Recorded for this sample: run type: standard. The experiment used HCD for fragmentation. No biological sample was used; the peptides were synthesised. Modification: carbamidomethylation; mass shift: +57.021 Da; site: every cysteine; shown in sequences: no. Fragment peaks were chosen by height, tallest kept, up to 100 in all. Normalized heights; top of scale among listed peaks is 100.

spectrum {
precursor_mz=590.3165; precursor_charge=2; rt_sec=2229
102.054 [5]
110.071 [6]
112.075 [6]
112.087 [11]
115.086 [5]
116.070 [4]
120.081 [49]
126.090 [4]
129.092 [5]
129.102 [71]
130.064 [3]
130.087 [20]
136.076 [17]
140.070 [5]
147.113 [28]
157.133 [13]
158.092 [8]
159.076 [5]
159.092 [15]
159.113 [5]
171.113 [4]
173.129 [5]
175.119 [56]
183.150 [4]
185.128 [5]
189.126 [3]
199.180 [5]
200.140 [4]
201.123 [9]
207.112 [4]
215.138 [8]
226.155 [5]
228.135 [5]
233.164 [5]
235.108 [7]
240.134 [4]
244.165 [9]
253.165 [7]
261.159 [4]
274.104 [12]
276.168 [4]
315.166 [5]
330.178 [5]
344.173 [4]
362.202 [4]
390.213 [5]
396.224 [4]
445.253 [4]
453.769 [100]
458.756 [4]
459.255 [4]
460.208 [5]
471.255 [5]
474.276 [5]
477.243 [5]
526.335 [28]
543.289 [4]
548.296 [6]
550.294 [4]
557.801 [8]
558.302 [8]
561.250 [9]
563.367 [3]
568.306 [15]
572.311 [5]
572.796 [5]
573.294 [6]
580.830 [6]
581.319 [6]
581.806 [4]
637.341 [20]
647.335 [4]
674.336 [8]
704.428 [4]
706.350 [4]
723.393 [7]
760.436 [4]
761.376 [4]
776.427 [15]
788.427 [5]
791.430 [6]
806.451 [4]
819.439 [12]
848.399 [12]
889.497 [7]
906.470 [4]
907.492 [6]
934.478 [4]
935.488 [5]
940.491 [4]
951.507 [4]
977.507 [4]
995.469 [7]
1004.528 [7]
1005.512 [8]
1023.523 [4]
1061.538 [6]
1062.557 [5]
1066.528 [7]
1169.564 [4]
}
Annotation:
mz,ion
175.12,y1 +R
474.28,y3 +LW
637.34,y4 +Y
453.77,y6++ +LR
159.08,b2 +TG
274.10,b3 +D
543.29,b5 +LR
706.35,b6 +Y
819.44,b7 +L
1005.51,b8 +W
158.09,y1-NH3
344.17,y2-NH3
776.43,y5-NH3
889.50,y6-NH3
445.25,y6-NH3++
1004.53,y7-NH3
1061.54,y8-NH3
581.32,precursor-H2O++
581.81,precursor-NH3++
112.09,imm(R-NH3)
136.08,imm(Y)
159.09,imm(W)
Leading candidate: TGDLRYLWR [secure]
Chemical formula: C54H82N16O14 | Monoisotopic mass: 1178.6196 Da | Error: -1.0 ppm | Cleavages seen: 6 of 8 | Order taken from the database: T1-G2, L4-R5